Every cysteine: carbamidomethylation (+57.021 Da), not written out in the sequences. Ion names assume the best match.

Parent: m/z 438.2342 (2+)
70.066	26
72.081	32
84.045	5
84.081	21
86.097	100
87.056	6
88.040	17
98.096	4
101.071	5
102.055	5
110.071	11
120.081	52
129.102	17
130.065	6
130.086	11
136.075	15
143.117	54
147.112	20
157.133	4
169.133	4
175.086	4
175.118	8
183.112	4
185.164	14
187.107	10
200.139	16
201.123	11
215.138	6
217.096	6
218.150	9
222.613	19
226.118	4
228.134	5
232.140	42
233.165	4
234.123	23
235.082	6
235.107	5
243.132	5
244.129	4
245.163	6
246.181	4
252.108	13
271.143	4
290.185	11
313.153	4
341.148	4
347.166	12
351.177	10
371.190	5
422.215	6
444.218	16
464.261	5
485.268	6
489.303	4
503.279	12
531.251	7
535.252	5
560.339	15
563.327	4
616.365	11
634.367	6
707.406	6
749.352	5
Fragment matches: y1 = 147.112, y4 = 535.252, b2 = 228.134, y1-H2O = 129.102, y1-NH3 = 130.086, y2-H2O = 244.129, a1 = 87.056, a2 = 200.139, imm. K-NH3 = 84.081, imm. L/I = 86.097, imm. D = 88.040
Possible sequences: {"NLILCDK": 0.90}
Calculated mass: 874.4582 Da
Precursor error: -5.0 ppm
From protein: mRNA-binding protein PUF2 (PUF2, Q12221)
Location: 754-760
Precursor neutral mass: 874.454 Da

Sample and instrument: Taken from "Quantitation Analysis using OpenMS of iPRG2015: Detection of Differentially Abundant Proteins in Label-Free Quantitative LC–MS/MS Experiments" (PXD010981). In terms of species, the sample is from Saccharomyces cerevisiae. Sample conditions: strain: S288c (ATCC 204508); material: tryptic digest of whole cells with spiked-in protein digests; spike-in mixture: sample 1. The sample was digested using trypsin. The spectra come from Q Exactive, and fragmentation was by HCD.